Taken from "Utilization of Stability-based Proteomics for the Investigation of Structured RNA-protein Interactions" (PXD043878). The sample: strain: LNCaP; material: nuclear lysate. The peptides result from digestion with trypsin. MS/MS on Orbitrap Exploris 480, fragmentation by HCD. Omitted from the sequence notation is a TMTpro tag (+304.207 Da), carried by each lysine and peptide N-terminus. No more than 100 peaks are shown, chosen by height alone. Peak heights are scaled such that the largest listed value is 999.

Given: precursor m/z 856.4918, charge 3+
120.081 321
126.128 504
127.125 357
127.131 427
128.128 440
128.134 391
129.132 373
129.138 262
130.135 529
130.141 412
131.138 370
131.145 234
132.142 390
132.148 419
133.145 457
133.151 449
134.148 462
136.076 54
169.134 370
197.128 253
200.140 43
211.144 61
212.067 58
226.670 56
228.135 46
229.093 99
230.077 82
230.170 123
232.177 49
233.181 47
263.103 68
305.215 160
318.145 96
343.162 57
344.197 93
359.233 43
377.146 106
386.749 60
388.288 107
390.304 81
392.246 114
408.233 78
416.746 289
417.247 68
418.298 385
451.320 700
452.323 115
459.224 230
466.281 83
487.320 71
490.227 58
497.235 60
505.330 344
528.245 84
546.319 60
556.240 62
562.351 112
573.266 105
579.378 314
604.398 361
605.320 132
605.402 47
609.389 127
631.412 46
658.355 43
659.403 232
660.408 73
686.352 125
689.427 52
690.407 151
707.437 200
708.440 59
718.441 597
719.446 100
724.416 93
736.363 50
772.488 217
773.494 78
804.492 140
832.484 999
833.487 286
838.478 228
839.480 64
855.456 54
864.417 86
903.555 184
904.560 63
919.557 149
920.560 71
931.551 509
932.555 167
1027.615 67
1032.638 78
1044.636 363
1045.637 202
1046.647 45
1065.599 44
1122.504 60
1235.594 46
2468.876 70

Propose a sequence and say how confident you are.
{"ISVNNVLPVFDNLMQQK": 0.99}

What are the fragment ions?
- 451.32: y1
- 579.38: y2
- 707.44: y3
- 838.48: y4
- 1065.60: y6
- 418.30: b1
- 505.33: b2
- 604.40: b3
- 718.44: b4
- 832.48: b5
- 931.55: b6
- 1044.64: b7
- 562.35: y2-NH3
- 689.43: y3-H2O
- 690.41: y3-NH3
- 487.32: b2-H2O
- 1027.62: b7-NH3
- 390.30: a1
- 804.49: a5
- 903.56: a6
- 169.13: PV-CO internal
- 197.13: PV internal
- 200.14: NL-CO internal
- 211.14: LP internal
- 228.14: NL internal
- 229.09: NN internal
- 230.08: DN internal
- 263.10: FD internal
- 343.16: DNL internal
- 344.20: PVF internal
- 377.15: FDN internal
- 459.22: PVFD internal
- 490.23: FDNL internal
- 573.27: PVFDN internal
- 686.35: PVFDNL internal
- 120.08: F immonium
- 305.22: tag ion
- 126.13: reporter
- 127.13: reporter
- 127.13: reporter
- 128.13: reporter
- 128.13: reporter
- 129.13: reporter
- 129.14: reporter
- 130.14: reporter
- 130.14: reporter
- 131.14: reporter
- 131.15: reporter
- 132.14: reporter
- 132.15: reporter
- 133.15: reporter
- 133.15: reporter
- 134.15: reporter
- 452.32: y1 13C
- 605.40: b3 13C
- 708.44: y3 13C
- 719.45: b4 13C
- 833.49: b5 13C
- 839.48: y4 13C
- 904.56: a6 13C
- 932.56: b6 13C
- 1045.64: b7 13C
- 1046.65: b7 13C2

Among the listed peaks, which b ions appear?
b1, b2, b3, b4, b5, b6 and b7.